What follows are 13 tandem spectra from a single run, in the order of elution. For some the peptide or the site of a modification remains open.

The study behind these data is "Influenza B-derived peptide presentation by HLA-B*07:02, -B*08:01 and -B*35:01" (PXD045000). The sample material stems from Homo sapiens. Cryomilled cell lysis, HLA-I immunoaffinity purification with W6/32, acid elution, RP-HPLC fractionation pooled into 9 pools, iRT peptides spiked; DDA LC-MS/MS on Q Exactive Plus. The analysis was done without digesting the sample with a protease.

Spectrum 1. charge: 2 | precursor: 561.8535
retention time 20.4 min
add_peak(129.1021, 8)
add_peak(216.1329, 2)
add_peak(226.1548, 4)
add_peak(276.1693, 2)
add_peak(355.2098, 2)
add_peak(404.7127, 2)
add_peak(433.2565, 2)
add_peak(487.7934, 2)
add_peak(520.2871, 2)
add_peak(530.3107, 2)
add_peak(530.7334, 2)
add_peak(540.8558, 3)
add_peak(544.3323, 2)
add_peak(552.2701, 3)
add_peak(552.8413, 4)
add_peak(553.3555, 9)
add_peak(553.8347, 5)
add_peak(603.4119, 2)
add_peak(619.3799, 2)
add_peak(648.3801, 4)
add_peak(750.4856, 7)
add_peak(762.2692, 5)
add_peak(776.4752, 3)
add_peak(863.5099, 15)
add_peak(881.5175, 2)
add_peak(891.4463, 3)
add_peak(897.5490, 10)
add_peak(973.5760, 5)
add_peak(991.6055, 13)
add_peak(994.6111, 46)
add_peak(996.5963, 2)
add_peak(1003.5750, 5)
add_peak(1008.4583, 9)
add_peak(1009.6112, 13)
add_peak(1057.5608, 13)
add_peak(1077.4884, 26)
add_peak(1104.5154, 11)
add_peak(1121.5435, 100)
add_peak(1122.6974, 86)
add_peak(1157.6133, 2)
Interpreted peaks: precursor (1122.6974), y8 (994.6111), b7 (863.5099), b8 (991.6055), y7 (897.5490), y6 (750.4856), b8-H2O (973.5760), precursor-H2O(2+) (552.8413), b2 (226.1548), b5 (648.3801), b6 (776.4752), y5 (603.4119), b4 (520.2871), b3-H2O (355.2098), b8-NH3(2+) (487.7934)
Sequences that fit: {"KPFFKKSKI": "99%"}

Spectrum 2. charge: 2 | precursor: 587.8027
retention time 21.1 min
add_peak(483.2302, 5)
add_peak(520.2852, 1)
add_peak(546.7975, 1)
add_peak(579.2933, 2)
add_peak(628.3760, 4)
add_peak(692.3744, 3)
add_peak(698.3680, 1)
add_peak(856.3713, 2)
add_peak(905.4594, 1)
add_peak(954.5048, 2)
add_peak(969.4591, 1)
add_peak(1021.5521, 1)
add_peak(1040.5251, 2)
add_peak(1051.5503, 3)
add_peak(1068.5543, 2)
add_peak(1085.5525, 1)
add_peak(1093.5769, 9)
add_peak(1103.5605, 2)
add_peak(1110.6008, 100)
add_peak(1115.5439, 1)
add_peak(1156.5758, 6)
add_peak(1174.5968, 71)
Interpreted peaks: precursor (1174.5968), b4 (483.2302), y6-CH4SO (628.3760), y6 (692.3744), b7-NH3 (856.3713), y9-CH4SO (954.5048), precursor-NH3(2+) (579.2933), b9 (1085.5525), b9-CH4SO (1021.5521), b8-NH3 (969.4591)
Sequences that fit: {"RPNDSRM[Oxidation]LVA": "60%"}

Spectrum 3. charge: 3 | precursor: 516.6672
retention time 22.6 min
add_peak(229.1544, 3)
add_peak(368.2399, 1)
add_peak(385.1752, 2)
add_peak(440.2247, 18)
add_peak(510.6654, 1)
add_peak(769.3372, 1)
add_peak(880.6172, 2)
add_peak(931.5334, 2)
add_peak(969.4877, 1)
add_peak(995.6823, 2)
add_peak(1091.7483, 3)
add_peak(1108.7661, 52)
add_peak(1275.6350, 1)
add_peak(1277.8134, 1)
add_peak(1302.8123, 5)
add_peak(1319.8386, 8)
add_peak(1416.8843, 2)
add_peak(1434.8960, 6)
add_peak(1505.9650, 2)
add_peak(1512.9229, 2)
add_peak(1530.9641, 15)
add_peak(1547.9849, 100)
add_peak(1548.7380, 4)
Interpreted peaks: precursor (1547.9849), y9 (1108.7661), b4 (440.2247), b11 (1319.8386), b11-NH3 (1302.8123), y2 (229.1544), y9-NH3 (1091.7483), b12 (1416.8843), precursor-H2O(3+) (510.6654)
Sequences that fit: {"APRDVRVRKIKPL": "90%"}

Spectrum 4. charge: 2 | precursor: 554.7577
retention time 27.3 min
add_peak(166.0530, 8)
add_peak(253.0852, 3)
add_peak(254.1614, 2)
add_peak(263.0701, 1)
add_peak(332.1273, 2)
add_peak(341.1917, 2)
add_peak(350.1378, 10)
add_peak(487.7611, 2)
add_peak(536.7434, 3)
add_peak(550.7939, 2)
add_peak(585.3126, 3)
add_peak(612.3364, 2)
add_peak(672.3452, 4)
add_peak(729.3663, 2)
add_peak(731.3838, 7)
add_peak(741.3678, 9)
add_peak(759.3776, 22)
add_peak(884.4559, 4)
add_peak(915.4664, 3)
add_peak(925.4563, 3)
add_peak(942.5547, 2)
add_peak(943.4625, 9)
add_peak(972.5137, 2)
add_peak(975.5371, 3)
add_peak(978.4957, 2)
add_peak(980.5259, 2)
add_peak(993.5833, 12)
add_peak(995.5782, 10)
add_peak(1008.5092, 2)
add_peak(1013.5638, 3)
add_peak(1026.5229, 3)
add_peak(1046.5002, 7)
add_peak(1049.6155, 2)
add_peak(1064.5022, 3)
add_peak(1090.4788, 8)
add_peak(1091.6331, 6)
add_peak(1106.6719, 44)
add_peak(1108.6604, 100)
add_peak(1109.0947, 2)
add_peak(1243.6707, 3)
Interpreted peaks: b7 (759.3776), y3 (350.1378), b9 (943.4625), b7-H2O (741.3678), y1 (166.0530), a7 (731.3838), b6 (672.3452), a9 (915.4664), y2 (253.0852), b5 (585.3126), b9-H2O (925.4563), b3 (341.1917), y3-H2O (332.1273)
Sequences that fit: {"SPRPFSSPSM[Oxidation]": "99%"}

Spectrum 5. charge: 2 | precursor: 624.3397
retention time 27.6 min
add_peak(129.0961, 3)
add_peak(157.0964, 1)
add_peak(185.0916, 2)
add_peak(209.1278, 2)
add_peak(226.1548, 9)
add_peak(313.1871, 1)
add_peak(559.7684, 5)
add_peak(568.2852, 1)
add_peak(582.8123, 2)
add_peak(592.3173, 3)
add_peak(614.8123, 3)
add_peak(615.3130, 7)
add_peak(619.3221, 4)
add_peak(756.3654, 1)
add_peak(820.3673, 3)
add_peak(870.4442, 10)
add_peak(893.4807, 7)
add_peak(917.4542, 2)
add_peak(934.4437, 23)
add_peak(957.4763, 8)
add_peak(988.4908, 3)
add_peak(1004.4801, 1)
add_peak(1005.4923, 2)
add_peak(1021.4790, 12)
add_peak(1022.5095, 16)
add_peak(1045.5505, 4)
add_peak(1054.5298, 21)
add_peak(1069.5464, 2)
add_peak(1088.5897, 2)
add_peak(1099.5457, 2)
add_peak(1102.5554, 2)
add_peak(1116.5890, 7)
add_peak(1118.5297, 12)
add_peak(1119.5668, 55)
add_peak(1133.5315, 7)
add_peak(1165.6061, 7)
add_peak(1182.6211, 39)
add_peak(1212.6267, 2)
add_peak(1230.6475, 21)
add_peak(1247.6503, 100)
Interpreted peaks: y10 (1119.5668), y9 (1022.5095), b2 (226.1548), y8 (893.4807), b10 (1116.5890), b9 (1045.5505), b2-NH3 (209.1278), y10-NH3 (1102.5554), b10-NH3 (1099.5457), y9-NH3 (1005.4923), y3-H2O (313.1871)
Sequences that fit: {"KPEGYRVSQAL": "99%"}

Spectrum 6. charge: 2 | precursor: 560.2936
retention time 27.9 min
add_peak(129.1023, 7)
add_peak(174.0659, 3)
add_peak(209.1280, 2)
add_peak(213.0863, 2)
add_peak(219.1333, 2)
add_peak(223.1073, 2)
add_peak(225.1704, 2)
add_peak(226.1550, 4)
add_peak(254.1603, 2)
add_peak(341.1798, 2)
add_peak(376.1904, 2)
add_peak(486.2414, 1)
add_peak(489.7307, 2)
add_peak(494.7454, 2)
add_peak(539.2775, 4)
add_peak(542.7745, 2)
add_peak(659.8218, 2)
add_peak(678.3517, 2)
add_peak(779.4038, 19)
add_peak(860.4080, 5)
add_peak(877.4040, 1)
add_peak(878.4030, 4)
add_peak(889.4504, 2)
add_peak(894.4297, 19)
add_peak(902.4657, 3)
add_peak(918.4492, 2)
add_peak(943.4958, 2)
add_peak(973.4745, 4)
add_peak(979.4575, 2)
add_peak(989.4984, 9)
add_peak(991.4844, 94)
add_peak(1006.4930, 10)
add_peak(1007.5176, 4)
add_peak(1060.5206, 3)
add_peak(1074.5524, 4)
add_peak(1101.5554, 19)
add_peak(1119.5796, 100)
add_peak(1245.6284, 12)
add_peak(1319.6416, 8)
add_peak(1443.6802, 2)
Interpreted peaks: precursor (1119.5796), y8 (991.4844), y7 (894.4297), y6 (779.4038), b2 (226.1550), y8-H2O (973.4745), y5 (678.3517), b3 (341.1798), PD internal (213.0863), b2-NH3 (209.1280), b8(2+) (494.7454), y7-NH3 (877.4040)
Sequences that fit: {"KPDTFRDQL": "99%"}

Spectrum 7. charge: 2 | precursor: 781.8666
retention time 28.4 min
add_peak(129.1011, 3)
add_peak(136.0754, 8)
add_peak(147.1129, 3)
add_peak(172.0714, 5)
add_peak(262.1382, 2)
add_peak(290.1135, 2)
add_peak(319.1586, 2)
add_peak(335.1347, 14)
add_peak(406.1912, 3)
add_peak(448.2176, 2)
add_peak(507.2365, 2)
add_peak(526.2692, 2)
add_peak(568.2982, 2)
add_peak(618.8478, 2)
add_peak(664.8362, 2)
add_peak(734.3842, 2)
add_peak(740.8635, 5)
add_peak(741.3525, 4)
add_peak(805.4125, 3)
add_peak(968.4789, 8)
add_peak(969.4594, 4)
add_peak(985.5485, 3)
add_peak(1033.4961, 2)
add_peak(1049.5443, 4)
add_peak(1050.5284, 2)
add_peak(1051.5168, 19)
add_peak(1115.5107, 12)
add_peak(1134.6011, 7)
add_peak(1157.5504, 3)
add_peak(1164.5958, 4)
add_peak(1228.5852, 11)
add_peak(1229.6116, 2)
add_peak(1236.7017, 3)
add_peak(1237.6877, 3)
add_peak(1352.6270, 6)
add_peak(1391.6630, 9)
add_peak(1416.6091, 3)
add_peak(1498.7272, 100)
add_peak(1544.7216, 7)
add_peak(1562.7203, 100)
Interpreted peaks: precursor (1562.7203), y10-CH4SO (1051.5168), b3 (335.1347), y10 (1115.5107), y11 (1228.5852), y12 (1391.6630), y9 (968.4789), imm(Y) (136.0754), b13-CH4SO (1352.6270), b2 (172.0714), y11-CH4SO (1164.5958), b13 (1416.6091), y4 (406.1912), b10 (1157.5504), y8 (805.4125), y1 (147.1129), y1-H2O (129.1011), b4 (448.2176), y3 (319.1586), y2 (262.1382), y7 (734.3842), y5 (507.2365)
Sequences that fit: {"GNYIM[Oxidation]YARATSGDK": "99%"}

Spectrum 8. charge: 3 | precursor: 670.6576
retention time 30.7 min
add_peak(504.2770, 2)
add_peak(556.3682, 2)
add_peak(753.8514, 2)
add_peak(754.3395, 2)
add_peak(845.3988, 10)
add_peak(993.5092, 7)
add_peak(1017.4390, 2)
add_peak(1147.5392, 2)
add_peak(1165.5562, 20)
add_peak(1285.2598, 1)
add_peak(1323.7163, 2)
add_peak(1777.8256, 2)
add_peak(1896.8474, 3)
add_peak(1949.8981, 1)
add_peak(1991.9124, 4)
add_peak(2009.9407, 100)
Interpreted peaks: precursor (2009.9407), b10 (1165.5562), y7 (845.3988), b8 (993.5092), y4 (504.2770), y9 (1017.4390), b13(2+) (753.8514), b10-H2O (1147.5392), b15 (1777.8256)
Sequences that fit: {"RPREPLEDGDPEDDRTL": "90%"}

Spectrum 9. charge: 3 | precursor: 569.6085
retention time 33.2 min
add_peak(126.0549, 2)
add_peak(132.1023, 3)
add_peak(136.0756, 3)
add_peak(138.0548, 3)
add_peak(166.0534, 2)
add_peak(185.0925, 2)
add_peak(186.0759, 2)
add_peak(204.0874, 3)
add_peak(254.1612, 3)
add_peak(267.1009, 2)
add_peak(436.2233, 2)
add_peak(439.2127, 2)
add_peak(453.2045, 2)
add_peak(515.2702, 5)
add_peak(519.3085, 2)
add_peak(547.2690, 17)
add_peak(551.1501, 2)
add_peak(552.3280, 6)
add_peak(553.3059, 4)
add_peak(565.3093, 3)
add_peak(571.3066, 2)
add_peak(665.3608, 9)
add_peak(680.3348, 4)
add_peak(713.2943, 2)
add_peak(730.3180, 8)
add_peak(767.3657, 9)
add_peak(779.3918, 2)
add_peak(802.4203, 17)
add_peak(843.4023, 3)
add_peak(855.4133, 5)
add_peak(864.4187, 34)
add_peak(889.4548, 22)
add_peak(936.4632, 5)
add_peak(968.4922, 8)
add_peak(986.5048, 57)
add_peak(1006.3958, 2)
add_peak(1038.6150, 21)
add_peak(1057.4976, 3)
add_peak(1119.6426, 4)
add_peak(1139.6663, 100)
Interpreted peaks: y8 (864.4187), y7 (767.3657), b7 (730.3180), y6 (680.3348), y5 (565.3093), b8 (843.4023), imm(Y) (136.0756), b7-NH3 (713.2943), a2 (185.0925)
Sequences that fit: {"DPKM[Oxidation]NGALPSDAVGYR": "90%"}

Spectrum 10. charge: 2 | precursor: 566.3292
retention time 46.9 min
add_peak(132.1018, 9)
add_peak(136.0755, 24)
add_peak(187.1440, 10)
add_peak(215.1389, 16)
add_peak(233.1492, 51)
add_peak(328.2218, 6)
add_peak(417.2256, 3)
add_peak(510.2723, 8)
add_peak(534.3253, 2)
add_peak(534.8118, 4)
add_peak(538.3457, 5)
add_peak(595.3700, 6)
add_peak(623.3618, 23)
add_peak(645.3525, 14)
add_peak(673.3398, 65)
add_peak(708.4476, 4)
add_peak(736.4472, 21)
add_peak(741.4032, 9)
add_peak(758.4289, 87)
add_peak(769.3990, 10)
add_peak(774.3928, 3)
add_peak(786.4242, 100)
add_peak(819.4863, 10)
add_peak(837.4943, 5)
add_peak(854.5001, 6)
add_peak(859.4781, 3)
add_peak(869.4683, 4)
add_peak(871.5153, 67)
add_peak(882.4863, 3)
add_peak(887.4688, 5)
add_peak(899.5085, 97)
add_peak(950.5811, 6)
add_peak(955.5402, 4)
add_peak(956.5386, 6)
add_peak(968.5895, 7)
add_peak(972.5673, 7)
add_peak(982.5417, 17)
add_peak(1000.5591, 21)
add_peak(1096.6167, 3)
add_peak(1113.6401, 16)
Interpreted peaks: b6 (786.4242), b7 (899.5085), a6 (758.4289), a7 (871.5153), b5 (673.3398), y2 (233.1492), imm(Y) (136.0755), PRQQL internal (623.3618), PRQQLL internal (736.4472), b8 (1000.5591), b8-H2O (982.5417), y2-H2O (215.1389), b6-NH3 (769.3990), y1 (132.1018), a8 (972.5673), y8 (968.5895), y3-H2O (328.2218), y8-H2O (950.5811), y7-NH3 (854.5001), b7-NH3 (882.4863), b3 (417.2256)
Sequences that fit: {"YPRQQLLTL": "99%"}

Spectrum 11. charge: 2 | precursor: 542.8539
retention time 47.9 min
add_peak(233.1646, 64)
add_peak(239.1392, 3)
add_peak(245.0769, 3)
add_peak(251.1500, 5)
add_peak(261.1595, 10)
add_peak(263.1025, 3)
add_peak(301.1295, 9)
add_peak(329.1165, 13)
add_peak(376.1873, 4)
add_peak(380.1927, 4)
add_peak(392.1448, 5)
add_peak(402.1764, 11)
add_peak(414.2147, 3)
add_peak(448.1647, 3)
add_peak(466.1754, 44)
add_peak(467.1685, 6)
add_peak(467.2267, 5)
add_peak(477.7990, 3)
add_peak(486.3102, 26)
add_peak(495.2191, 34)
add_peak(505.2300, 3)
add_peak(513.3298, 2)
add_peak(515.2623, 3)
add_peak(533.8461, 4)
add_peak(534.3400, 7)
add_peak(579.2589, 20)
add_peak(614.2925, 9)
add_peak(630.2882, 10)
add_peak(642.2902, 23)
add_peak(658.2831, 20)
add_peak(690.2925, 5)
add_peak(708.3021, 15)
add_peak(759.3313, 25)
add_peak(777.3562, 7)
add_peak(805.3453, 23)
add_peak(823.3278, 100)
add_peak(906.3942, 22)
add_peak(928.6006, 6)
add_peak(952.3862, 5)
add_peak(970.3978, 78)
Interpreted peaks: y4 (534.3400), y8 (928.6006), precursor-H2O(2+) (533.8461)
Sequences that fit: {"RPIIAFVRL": "90%"}
Probable second peptide in the scan: IFDEIHYM[Oxidation], charge 2, m/z 542.24; its peaks: b2 (261.1595), y2 (329.1165), b3 (376.1873), y3 (466.1754), b4 (505.2300), y4 (579.2589), y5 (708.3021), y6 (823.3278), y7 (970.3978)

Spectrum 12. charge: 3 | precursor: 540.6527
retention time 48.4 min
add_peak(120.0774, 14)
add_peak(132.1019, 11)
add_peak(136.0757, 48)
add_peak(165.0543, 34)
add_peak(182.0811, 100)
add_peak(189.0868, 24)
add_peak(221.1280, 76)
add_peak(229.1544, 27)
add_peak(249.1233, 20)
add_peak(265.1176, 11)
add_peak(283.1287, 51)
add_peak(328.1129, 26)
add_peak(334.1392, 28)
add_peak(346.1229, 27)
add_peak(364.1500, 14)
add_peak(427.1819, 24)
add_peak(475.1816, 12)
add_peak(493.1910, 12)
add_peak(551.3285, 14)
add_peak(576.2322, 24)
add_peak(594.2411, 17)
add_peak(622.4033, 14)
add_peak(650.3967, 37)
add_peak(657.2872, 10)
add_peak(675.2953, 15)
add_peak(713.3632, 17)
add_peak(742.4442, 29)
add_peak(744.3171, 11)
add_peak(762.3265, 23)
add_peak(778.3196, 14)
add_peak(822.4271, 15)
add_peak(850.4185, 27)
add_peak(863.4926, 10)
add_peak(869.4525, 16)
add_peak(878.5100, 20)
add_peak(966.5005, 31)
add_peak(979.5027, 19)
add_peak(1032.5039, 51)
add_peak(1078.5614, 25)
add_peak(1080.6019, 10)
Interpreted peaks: b6 (650.3967), y7 (742.4442), b8 (878.5100), a6 (622.4033), b5 (551.3285), y1 (132.1019)
Sequences that fit: {"RPLPSVLDPAKVQSL": "90%"}

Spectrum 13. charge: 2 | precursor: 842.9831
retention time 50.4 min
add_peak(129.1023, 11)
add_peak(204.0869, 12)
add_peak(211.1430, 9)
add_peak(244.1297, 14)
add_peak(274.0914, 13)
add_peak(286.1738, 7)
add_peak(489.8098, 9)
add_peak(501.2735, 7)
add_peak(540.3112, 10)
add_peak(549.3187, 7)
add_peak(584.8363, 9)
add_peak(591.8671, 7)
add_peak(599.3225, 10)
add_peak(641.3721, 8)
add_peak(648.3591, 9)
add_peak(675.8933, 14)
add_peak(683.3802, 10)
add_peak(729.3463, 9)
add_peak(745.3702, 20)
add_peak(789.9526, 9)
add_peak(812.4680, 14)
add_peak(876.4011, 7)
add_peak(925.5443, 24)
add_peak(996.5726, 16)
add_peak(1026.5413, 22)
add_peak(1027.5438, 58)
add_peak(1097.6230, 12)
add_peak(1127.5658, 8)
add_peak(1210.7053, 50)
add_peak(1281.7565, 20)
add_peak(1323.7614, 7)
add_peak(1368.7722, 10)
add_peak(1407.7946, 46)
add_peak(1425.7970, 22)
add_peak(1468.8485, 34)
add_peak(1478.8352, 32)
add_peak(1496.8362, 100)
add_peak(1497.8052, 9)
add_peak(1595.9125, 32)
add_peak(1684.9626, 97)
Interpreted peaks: b15 (1496.8362), b11 (1210.7053), b14-H2O (1407.7946), a15 (1468.8485), b15-H2O (1478.8352), b16 (1595.9125), b8 (925.5443), b14 (1425.7970), b12 (1281.7565), b9 (996.5726), b13-H2O(2+) (675.8933), b7 (812.4680), b10 (1097.6230), b10-H2O(2+) (540.3112), b13 (1368.7722), PI internal (211.1430), b16-NH3(2+) (789.9526), b12(2+) (641.3721), b10(2+) (549.3187), IAT internal (286.1738), b4 (501.2735)
Sequences that fit: {"DRTKTPIIATLASGAVA": "99%"}